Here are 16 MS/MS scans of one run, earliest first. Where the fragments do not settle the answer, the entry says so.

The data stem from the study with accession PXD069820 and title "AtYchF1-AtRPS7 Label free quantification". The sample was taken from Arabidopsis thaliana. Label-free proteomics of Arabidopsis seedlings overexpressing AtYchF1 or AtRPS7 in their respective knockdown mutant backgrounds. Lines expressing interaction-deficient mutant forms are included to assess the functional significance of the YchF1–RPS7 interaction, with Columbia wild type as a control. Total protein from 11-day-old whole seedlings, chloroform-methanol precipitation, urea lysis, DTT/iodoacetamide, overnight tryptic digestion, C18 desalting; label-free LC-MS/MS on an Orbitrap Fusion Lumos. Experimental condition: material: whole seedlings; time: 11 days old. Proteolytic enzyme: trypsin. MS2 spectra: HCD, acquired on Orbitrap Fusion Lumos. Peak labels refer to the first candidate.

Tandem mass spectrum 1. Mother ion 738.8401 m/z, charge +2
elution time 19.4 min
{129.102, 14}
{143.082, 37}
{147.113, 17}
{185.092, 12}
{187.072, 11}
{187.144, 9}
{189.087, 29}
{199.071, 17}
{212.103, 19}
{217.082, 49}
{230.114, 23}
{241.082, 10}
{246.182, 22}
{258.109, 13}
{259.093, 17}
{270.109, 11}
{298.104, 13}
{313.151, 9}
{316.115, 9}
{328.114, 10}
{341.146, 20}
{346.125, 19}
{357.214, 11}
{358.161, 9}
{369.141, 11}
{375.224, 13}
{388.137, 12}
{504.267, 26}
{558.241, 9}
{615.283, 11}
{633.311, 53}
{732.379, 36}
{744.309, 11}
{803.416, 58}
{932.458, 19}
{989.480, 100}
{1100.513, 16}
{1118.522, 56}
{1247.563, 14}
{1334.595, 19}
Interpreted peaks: 147.113 y1 +K | 246.182 y2 +V | 375.224 y3 +E | 504.267 y4 +E | 633.311 y5 +E | 732.379 y6 +V | 803.416 y7 +A | 932.458 y8 +E | 989.480 y9 +G | 1118.522 y10 +E | 1247.563 y11 +E | 1334.595 y12 +S | 143.082 b2 +AA | 230.114 b3 +S | 129.102 y1-H2O | 357.214 y3-H2O | 1100.513 y10-H2O | 615.283 y11-H2O++ | 212.103 b3-H2O | 341.146 b4-H2O | 187.072 internal EG | 189.087 internal SE-CO | 199.071 internal SE-H2O | 217.082 internal SE | 241.082 internal EE-H2O | 258.109 internal GEA | 259.093 internal EE | 298.104 internal EEG-H2O | 316.115 internal EEG | 328.114 internal SEE-H2O | 346.125 internal SEE | 358.161 internal VEE | 388.137 internal EEE
Peptide: AASEEGEAVEEEVK, probability 0.99

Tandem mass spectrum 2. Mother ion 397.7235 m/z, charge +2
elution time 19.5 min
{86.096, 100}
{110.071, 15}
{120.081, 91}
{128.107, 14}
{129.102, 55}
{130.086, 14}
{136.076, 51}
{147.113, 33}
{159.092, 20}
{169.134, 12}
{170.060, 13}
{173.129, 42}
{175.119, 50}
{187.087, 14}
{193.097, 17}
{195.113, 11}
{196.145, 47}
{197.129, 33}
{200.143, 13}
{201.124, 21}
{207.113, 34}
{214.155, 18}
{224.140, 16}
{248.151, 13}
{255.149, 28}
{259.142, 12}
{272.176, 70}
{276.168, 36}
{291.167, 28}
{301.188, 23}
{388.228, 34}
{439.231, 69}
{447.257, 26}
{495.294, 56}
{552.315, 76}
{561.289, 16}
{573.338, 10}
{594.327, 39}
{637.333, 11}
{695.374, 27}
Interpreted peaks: 147.113 y1 +K | 291.167 y3 +GS | 447.257 y5 +GV | 594.327 y6 +F | 695.374 y7 +T | 201.124 b2 +VT | 129.102 y1-H2O | 130.086 y1-NH3 | 173.129 a2 | 120.081 immonium F
Peptide: VTFGVGSK, probability 0.99

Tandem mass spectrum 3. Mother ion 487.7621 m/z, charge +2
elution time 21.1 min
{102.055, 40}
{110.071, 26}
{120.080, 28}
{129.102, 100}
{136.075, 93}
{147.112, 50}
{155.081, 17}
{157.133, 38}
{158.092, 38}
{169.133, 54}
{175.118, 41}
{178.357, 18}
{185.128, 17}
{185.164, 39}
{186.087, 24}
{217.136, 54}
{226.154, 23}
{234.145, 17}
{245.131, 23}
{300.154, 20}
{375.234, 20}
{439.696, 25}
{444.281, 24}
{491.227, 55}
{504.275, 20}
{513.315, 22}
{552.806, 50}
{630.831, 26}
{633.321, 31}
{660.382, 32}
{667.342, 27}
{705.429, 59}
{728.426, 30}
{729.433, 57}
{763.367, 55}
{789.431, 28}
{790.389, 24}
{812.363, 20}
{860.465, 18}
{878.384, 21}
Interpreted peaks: 147.112 y1 +K | 234.145 y2 +S | 660.382 y6 | 789.431 y7 +E | 860.465 y8 +A | 186.087 b2 +NA | 129.102 y1-H2O | 158.092 a2 | 102.055 immonium E
Peptide: NAEAELLSK, probability 0.90

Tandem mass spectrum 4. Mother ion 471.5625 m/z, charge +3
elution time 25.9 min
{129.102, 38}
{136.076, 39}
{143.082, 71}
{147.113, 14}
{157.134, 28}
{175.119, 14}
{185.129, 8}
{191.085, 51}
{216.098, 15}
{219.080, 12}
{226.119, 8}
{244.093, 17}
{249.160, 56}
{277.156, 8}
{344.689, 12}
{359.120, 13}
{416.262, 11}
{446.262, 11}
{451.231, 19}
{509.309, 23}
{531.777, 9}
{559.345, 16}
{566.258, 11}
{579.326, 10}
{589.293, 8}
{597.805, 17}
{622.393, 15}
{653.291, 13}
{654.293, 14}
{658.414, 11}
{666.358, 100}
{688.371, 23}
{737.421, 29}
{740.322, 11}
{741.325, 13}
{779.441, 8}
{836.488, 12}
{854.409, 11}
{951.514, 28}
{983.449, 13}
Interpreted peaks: 147.113 y1 +K | 509.309 y4 +SFK | 622.393 y5 +L | 737.421 y6 +D | 836.488 y7 +V | 951.514 y8 +D | 597.805 y10++ +NE | 219.080 b2 +SM | 129.102 y1-H2O | 531.777 y9-H2O++ | 589.293 y10-NH3++ | 191.085 a2 | 359.120 internal NED
Peptide: SMNEDVDLSFKK, probability 0.99
Further peaks fit a co-eluting peptide: ALDKELSSDFER, charge 3, m/z 470.57; its peaks: 175.119 y1 | 185.129 b2 | 451.231 y3 | 566.258 y4 | 653.291 y5 | 740.322 y6

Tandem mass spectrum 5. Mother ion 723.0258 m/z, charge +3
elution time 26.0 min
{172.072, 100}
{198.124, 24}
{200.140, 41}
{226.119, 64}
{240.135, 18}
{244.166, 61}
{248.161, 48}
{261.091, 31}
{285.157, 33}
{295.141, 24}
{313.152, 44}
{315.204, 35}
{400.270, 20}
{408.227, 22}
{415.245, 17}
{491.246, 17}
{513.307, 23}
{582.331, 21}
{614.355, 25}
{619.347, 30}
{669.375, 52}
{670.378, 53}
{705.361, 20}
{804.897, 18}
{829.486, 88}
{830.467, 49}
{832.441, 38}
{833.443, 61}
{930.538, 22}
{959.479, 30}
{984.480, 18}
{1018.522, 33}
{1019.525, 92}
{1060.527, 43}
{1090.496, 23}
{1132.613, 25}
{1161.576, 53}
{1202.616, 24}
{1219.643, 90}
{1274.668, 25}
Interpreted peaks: 248.161 y2 +TK | 491.246 y4 +QD | 619.347 y5 +K | 829.486 y7 +PI | 415.245 y7++ | 930.538 y8 +T | 804.897 y14++ | 984.480 y17++ +MEV | 200.140 b2 +AK | 1090.496 b10
Peptide: AKMEVATDEDFTPIKQDTK, probability 0.90

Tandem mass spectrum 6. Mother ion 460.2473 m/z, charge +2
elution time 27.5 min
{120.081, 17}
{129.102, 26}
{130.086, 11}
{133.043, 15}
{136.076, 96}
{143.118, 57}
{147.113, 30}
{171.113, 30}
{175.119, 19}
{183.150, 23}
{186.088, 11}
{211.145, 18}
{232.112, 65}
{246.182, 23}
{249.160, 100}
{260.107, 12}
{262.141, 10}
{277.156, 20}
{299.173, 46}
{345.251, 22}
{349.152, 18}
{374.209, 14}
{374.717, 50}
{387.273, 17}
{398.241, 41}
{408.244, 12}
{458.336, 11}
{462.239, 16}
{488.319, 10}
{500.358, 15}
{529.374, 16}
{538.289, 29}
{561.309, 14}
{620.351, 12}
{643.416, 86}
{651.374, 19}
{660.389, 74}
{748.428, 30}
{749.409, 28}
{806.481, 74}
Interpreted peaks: 175.119 y1 +R | 387.273 y3 +LV | 500.358 y4 +I | 660.389 y5 +C(cam) | 260.107 b2 +C(cam)V | 133.043 a1 | 232.112 a2
Peptide: C(cam)VC(cam)ILVR, probability 0.99

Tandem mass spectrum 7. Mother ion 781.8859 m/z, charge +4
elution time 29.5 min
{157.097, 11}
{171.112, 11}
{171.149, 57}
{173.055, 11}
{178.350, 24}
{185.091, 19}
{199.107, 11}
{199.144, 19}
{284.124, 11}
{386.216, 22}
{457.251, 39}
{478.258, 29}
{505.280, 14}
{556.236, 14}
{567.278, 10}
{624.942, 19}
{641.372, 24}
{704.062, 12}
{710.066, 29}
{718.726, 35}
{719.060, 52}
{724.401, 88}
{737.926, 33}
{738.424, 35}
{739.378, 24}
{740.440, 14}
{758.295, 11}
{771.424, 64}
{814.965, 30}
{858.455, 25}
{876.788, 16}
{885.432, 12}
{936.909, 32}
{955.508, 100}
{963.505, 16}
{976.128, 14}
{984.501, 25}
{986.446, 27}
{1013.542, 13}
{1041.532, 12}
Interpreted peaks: 771.424 y7 | 386.216 y7++ | 858.455 y8 +S | 955.508 y9 +P | 478.258 y9++ | 976.128 y27+++ | 199.144 b2 +VV | 885.432 b16++ | 171.149 a2 | 284.124 internal PAD | 556.236 internal PTNQD | 567.278 internal PSPADV
Peptide: VVPTNQDSDTEPKKETEGDVPSPADVIEK, probability 0.60; none of these, probability 0.40

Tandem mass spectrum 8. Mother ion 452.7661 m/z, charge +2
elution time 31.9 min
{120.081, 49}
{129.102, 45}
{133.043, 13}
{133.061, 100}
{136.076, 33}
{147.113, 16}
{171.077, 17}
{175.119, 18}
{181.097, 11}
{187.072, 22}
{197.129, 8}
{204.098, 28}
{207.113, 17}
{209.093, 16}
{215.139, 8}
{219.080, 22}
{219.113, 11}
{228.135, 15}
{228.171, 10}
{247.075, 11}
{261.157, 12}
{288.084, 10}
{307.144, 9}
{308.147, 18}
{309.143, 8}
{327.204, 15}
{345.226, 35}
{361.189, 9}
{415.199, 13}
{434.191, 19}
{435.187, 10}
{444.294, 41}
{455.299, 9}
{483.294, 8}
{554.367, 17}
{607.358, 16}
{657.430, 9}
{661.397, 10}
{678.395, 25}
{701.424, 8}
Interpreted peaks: 133.061 y1 +N | 204.098 y2 +A | 228.171 b2 +VK | 455.299 b4 +IN | 554.367 b5 +V | 187.072 y2-NH3 | 327.204 internal INV | 361.189 internal NVF | 120.081 immonium F
Peptide: VKINVFAN, probability 0.99

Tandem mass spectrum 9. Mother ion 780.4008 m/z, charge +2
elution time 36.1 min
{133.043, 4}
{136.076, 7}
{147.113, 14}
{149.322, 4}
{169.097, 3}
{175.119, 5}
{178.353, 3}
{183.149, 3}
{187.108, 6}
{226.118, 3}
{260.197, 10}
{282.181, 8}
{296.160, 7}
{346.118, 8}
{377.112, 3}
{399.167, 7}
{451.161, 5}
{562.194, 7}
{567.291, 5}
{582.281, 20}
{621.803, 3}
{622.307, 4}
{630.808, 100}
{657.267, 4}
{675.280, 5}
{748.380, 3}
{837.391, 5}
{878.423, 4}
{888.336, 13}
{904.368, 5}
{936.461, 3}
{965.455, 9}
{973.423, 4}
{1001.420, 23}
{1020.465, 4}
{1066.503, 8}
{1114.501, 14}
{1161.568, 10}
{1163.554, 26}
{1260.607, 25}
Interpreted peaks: 147.113 y1 +K | 260.197 y2 +I | 878.423 y7 | 965.455 y8 +S | 1066.503 y9 +T | 1163.554 y10 +P | 582.281 y10++ | 1260.607 y11 +P | 630.808 y11++ | 187.108 b2 +VS | 621.803 y11-H2O++ | 169.097 b2-H2O | 282.181 b3-H2O | 296.160 internal PPT | 657.267 internal PPTSNC(cam) | 133.043 immonium C(cam) | 622.307 y11-H2O++ iso1
Peptide: VSLPPTSNC(cam)C(cam)ALIK, probability 0.99

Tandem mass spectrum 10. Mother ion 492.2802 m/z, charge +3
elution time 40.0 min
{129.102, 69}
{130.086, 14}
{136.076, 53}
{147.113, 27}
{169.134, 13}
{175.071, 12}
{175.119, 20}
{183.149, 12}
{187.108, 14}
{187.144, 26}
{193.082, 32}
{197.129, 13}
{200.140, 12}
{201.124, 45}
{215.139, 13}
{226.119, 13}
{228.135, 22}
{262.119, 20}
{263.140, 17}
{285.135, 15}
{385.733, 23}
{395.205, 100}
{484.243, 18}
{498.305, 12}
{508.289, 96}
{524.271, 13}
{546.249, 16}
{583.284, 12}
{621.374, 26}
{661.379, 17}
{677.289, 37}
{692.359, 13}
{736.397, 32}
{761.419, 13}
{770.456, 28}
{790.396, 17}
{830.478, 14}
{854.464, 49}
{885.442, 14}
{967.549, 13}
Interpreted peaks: 175.119 y1 +R | 395.205 y3 +GY | 508.289 y4 +L | 621.374 y5 +I | 736.397 y6 +D | 854.464 b8 | 967.549 b9 +I | 484.243 internal PLSAD | 136.076 immonium Y
Peptide: IKEPLSADILGYR, probability 0.90

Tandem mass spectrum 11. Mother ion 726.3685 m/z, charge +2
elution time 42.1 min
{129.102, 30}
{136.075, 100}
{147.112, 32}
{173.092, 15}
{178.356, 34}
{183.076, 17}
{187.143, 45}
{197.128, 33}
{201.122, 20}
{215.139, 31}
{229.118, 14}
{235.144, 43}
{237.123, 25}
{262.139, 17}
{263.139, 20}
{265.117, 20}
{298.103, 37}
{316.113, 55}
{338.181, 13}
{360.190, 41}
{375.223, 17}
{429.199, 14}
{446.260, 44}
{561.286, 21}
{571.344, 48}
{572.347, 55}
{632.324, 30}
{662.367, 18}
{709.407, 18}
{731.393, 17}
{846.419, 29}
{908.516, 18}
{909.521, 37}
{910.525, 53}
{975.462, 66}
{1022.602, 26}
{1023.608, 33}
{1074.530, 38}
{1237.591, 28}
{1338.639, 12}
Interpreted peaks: 147.112 y1 +K | 446.260 y4 +GLE | 561.286 y5 +D | 632.324 y6 +A | 731.393 y7 +V | 846.419 y8 +D | 975.462 y9 +E | 1074.530 y10 +V | 1237.591 y11 +Y | 1338.639 y12 +T | 215.139 b2 +IT | 129.102 y1-H2O | 197.128 b2-H2O | 360.190 b3-H2O | 187.143 a2 | 201.122 internal VE-CO | 229.118 internal VE | 235.144 internal YV-CO | 237.123 internal TY-CO | 263.139 internal YV | 265.117 internal TY | 136.075 immonium Y
Peptide: ITYVEDVADGLEK, probability 0.99
Further peaks fit a co-eluting peptide: EADLISLHPVLDK, charge 2, m/z 725.40; its peaks: 262.139 y2 | 316.113 b3 | 375.223 y3 | 429.199 b4 | 571.344 y5 | 908.516 y8

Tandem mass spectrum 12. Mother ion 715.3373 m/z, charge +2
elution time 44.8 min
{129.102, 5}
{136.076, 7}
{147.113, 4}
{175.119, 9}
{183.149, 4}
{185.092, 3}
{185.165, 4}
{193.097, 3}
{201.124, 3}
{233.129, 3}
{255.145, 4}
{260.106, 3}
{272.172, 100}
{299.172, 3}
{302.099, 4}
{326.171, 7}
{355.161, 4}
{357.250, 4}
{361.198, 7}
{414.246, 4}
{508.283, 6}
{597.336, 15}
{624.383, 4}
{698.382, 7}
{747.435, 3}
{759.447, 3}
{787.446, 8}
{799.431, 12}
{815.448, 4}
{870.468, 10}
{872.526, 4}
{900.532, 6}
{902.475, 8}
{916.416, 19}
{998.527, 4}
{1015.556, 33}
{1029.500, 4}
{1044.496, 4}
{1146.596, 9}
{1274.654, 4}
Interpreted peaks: 175.119 y1 +R | 361.198 y2 +W | 916.416 y7 | 1029.500 y8 +L | 302.099 b3 +EGD
Peptide: EGDVLPDEVDWR, probability 0.90
Further peaks fit a co-eluting peptide: ISGRPLYLDMQATTPIDPR, charge 3, m/z 715.38; its peaks: 201.124 b2 | 272.172 y2 | 414.246 b4 | 597.336 y5 | 624.383 b6 | 698.382 y6 | 787.446 b7 | 799.431 y7 | 870.468 y8 | 900.532 b8 | 998.527 y9 | 1015.556 b9 | 1146.596 b10 | 1274.654 b11

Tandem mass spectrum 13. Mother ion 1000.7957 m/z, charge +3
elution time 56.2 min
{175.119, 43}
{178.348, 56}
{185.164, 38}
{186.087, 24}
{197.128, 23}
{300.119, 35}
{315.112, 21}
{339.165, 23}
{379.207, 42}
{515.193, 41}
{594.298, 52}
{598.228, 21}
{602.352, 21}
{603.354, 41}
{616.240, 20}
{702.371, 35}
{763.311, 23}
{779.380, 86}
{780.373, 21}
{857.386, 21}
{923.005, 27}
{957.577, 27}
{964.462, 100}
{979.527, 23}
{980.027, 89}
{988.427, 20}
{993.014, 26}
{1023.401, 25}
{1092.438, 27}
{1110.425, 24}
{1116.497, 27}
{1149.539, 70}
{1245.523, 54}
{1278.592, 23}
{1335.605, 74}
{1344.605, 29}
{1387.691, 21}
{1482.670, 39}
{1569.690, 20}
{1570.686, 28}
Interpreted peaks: 175.119 y1 +R | 379.207 y3 +GF | 594.298 y5 +SQ | 779.380 y7 +GQ | 964.462 y9 +GQ | 1149.539 y11 +GQ | 1278.592 y12 +E | 1335.605 y13 +G | 1482.670 y14 +F | 185.164 a2 | 315.112 internal PGC(cam) | 515.193 internal PGC(cam)AE | 616.240 internal PGC(cam)AET
Peptide: VIPGC(cam)AETFMESPVFGEGQGQGQSQGFR, probability 0.90

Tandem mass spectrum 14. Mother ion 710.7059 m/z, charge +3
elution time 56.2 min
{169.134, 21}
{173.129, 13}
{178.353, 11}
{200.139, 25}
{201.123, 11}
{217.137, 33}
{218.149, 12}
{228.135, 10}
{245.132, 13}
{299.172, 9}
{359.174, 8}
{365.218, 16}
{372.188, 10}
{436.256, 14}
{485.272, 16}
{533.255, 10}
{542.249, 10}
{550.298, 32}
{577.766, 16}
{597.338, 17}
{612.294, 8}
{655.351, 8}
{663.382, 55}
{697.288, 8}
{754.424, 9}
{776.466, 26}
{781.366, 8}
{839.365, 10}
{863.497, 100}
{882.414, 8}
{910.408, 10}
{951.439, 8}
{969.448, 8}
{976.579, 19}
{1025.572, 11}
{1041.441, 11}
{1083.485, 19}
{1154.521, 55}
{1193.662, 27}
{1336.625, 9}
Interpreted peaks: 218.149 y2 +AK | 365.218 y3 +F | 436.256 y4 +A | 550.298 y5 +N | 663.382 y6 +I | 776.466 y7 +L | 863.497 y8 +S | 976.579 y9 +L | 245.132 b2 +IM | 359.174 b3 +N | 781.366 b7 | 882.414 b8 +T | 969.448 b9 +S | 1083.485 b10 +N | 542.249 b10++ | 1154.521 b11 +A | 577.766 b11++ | 200.139 y2-H2O | 201.123 y2-NH3 | 951.439 b9-H2O | 1336.625 b13-H2O | 217.137 a2 | 228.135 internal IN | 299.172 internal NAL
Peptide: IMNVGHETSNALSLINAFAK, probability 0.99

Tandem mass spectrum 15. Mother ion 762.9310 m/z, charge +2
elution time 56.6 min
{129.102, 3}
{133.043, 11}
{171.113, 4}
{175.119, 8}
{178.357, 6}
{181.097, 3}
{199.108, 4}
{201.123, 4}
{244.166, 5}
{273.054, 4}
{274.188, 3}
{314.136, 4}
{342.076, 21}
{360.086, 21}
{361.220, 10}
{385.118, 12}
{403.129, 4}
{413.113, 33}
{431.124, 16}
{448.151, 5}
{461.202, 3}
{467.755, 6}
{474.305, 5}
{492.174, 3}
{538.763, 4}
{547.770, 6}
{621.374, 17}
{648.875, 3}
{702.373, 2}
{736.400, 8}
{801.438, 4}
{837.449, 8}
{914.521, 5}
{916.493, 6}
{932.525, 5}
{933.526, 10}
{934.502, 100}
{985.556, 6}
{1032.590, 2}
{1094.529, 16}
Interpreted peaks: 244.166 y2 +PK | 702.373 y6 | 801.438 y7 +V | 914.521 y8 +L | 985.556 y9 +A | 648.875 y12++ +PTL | 129.102 y1-H2O | 201.123 a2
Peptide: VEPTLALVESELPK, probability 0.90

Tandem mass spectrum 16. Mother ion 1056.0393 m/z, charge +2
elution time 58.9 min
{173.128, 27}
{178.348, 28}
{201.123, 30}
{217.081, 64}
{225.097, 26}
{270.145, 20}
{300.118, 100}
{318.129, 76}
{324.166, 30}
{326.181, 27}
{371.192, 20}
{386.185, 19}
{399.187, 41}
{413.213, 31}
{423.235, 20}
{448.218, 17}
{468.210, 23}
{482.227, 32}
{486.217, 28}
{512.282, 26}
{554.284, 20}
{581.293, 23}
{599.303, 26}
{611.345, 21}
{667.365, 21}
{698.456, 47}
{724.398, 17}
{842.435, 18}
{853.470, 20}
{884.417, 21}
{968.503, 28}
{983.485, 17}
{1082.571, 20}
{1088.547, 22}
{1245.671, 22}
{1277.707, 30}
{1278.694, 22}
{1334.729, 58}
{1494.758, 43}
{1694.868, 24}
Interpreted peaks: 326.181 y3 +HVA | 413.213 y4 +S | 512.282 y5 +V | 611.345 y6 +V | 853.470 y8 +EI | 968.503 y9 +D | 1277.707 y12 +PVI | 1334.729 y13 +G | 1494.758 y14 +C(cam) | 1694.868 y16 +SL | 217.081 b2 +TD | 318.129 b3 +T | 300.118 b3-H2O | 399.187 b4-H2O | 486.217 b5-H2O | 599.303 b6-H2O | 173.128 internal TV-CO | 201.123 internal TV | 225.097 internal SH | 324.166 internal VSH | 423.235 internal VVSH | 554.284 internal PVIDE | 667.365 internal PVIDEI
Peptide: TDTVSLC(cam)GPVIDEIVVSHVA, probability 0.99